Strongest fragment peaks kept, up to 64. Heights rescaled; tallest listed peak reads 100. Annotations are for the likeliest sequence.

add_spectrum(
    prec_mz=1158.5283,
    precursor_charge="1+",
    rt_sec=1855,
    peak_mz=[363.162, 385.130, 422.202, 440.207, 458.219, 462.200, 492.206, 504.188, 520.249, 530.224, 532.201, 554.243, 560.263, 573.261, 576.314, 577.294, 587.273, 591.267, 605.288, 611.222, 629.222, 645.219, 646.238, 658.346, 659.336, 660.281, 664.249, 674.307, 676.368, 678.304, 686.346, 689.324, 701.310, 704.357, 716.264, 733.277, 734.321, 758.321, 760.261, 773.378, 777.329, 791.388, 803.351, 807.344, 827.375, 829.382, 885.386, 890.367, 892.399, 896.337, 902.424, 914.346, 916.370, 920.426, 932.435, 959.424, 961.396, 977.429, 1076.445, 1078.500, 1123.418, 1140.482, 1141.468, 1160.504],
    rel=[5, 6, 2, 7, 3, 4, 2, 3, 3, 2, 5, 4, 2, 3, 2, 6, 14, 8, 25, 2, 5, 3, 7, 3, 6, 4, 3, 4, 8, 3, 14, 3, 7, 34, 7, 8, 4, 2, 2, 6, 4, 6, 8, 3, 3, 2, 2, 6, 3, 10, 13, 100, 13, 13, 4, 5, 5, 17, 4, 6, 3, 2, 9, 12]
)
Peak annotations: 554.243: y5+, 701.310: y6+, 829.382: y7+, 458.219: b4+, 605.288: b5+, 704.357: b6+, 791.388: b7+, 920.426: b8+, 587.273: b5-H2O+, 686.346: b6-H2O+, 773.378: b7-H2O+, 902.424: b8-H2O+, 959.424: b9-H2O+, 577.294: a5+, 676.368: a6+, 363.162: SQF internal
Leading candidate: EISQFVSEGY 99%
Modifications: none
Elemental formula: C52H75N11O19
Error: -2.6 ppm
Explained intensity: 34%
Bonds covered: 6 of 9
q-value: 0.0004
Protein: DNA repair protein SWI5 homolog (SWI5, Q1ZZU3)
Position in protein: 176-185
Organism: Homo sapiens
Neutral mass: 1157.521 Da
Residues the ladder does not order: E1-S3, G9-Y10

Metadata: Sample species: Homo sapiens. Sample details: material: pleural effusion cells; clinical group: epithelioid malignant pleural mesothelioma; extract: HLA class I peptides (W6/32 immunoprecipitation). A protease was not used on the sample before the peptides were measured. The mass spectrometer used for acquisition was Bruker Daltonics timsTOF series.